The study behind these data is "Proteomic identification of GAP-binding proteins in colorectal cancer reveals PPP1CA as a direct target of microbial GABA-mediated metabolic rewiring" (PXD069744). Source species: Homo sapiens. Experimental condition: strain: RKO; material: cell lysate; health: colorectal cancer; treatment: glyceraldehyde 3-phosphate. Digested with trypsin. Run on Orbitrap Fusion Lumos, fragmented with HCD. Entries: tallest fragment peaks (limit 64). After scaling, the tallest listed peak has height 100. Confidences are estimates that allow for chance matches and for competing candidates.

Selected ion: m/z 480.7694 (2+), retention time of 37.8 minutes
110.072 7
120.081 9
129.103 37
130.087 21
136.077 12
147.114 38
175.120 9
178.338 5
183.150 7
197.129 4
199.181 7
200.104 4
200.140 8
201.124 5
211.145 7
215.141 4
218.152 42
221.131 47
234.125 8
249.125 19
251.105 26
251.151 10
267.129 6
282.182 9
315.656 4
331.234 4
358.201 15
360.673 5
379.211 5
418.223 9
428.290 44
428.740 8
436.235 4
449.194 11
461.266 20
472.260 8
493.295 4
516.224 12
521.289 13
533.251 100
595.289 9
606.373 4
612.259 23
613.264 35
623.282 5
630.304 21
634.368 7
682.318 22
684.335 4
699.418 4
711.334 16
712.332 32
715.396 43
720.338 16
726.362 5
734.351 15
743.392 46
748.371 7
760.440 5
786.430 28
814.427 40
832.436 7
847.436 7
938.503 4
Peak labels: 147.114 [y1]; 218.152 [y2]; 331.234 [y3]; 428.290 [y4]; 699.418 [y6]; 418.223 [b3]; 533.251 [b4]; 267.129 [b4^2]; 630.304 [b5]; 315.656 [b5^2]; 743.392 [b6]; 814.427 [b7]; 129.103 [y1-H2O]; 130.087 [y1-NH3]; 200.140 [y2-H2O]; 201.124 [y2-NH3]; 516.224 [b4-NH3]; 726.362 [b6-NH3]; 234.125 [a2]; 715.396 [a6]; 786.430 [a7]; 472.260 [prec-NH3^2]; 183.150 [PL-CO internal]; 211.145 [PL internal]; 282.182 [PLA internal]; 120.081 [imm. F]
Possible identities:
* NFRN(+0.98)PLAK: 0.99
PTMs: deamidation on N4; Calculated mass: 959.5189 Da; Matched intensity: 55%; Source protein: Alpha-enolase (ENO1, P06733); Residues: 427-434; Organism: Homo sapiens; Stretches of unproven order: N1-F2